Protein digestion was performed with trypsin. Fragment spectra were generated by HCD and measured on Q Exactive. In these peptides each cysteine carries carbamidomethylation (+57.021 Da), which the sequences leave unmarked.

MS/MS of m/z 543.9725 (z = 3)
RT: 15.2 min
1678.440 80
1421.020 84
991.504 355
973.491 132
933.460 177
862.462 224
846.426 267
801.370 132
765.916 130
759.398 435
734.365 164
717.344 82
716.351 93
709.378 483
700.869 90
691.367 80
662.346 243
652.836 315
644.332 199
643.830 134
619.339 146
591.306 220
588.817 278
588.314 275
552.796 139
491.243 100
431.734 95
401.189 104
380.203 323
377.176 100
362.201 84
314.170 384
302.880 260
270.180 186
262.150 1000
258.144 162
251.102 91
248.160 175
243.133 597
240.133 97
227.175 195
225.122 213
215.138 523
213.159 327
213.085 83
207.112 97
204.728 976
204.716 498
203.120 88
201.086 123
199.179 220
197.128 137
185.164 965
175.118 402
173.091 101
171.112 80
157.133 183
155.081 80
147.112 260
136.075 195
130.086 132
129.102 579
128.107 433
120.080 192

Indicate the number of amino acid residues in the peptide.
A total of 14 residues.

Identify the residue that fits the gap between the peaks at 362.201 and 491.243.
The match is glutamate (E): gap 129.042, residue mass 129.043.

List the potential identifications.
  VLLEAIEKDKENTK, 0.99

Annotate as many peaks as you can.
129.10 is y1-H2O; 130.09 is y1-NH3; 147.11 is y1; 173.09 is y3-NH3^2+; 185.16 is a2; 213.16 is b2; 248.16 is y2; 314.17 is internal LEA; 362.20 is y3; 431.73 is y7^2+; 491.24 is y4; 552.80 is y9^2+; 588.31 is y10^2+; 588.82 is y10^2+ isotope; 619.34 is y5; 643.83 is y11-H2O^2+; 644.33 is y11-H2O^2+ isotope; 652.84 is y11^2+; 700.87 is y12-NH3^2+; 709.38 is y12^2+; 716.35 is y6-H2O; 717.34 is y6-NH3; 734.37 is y6; 765.92 is y13^2+; 862.46 is y7; 973.49 is y8-H2O; 991.50 is y8

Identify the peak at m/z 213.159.
m/z 213.159 is assigned as b2, that is, the first 2 residues (VL), charge 1+.